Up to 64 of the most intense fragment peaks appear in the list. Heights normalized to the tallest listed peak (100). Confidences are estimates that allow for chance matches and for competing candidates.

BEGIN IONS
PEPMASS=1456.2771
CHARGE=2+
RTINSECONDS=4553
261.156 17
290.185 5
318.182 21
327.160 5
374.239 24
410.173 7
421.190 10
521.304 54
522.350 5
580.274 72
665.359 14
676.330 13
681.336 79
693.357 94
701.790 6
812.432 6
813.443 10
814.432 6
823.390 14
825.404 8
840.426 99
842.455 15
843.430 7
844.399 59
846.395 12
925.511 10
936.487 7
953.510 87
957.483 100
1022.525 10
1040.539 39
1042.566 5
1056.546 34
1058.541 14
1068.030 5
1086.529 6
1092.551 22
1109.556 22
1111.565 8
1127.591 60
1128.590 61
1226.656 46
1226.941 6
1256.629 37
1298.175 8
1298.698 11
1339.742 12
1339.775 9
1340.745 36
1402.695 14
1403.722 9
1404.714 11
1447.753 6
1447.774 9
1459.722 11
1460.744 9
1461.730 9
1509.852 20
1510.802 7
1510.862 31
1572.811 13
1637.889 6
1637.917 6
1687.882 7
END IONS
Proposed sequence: (cam)-LFFDLFLSSFQGLLVAVLYC(cam)FLNK
How sure: 0.75
Other candidates: n/a
Measured neutral mass: 2910.540 Da
Annotation:
- 261.156: y2
- 290.185: a2
- 318.182: b2
- 374.239: y3
- 410.173: internal-FFD
- 421.190: internal-C(cam)FL
- 521.304: y4
- 580.274: b4
- 665.359: a5
- 681.336: y5
- 693.357: b5
- 812.432: a6
- 840.426: b6
- 844.399: y6
- 925.511: a7
- 953.510: b7
- 957.483: y7
- 1022.525: b8-H2O
- 1040.539: b8
- 1056.546: y8
- 1109.556: b9-H2O
- 1127.591: b9
- 1128.590: b9 isotope
- 1226.656: y10
- 1256.629: b10-H2O
- 1339.742: y11
- 1402.695: b11
- 1447.753: precursor-NH3 2+
- 1459.722: b12
- 1509.852: y13
- 1510.862: y13 isotope
- 1572.811: b13
- 1637.917: y14

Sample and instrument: The specimen is from Homo sapiens. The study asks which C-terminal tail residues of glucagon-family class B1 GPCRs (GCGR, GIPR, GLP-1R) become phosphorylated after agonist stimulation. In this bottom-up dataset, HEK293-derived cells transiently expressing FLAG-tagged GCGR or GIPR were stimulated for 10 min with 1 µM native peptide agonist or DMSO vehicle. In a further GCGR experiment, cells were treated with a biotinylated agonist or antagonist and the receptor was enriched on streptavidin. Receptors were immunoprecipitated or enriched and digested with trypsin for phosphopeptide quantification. Recorded for this sample: strain: FreeStyle 293-F; material: cells; treatment: glucagon (1-29); dose: 1 µM; time: 10 min. Proteolytic enzyme: trypsin.